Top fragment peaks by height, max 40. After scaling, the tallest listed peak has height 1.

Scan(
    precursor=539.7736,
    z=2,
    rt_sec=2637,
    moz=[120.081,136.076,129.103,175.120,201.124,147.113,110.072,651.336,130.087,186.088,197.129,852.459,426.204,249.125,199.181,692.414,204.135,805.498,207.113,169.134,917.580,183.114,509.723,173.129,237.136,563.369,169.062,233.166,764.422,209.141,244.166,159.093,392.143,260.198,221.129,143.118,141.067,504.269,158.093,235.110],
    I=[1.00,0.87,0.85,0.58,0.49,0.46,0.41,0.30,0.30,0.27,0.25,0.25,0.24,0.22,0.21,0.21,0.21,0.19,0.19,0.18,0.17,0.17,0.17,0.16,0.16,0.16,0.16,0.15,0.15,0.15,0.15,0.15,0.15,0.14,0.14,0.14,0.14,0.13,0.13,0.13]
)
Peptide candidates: {"ANELFDELK": "99%"}
Calculated mass: 1077.5342 Da
Mass error: -1.5 ppm
Share of listed intensity explained: 36%
Cleavages seen: 6 of 8
Order not fixed by the main ion series: A1-N2, D6-E7
Fragment assignments: Imm-F = 120.081, y1-H2O = 129.103, y1-NH3 = 130.087, y1 = 147.113, a2 = 158.093, b2-NH3 = 169.062, b2 = 186.088, y2 = 260.198, y4 = 504.269, y5 = 651.336, y6 = 764.422

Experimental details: The digest was prepared with trypsin. Method used for fragmentation: HCD.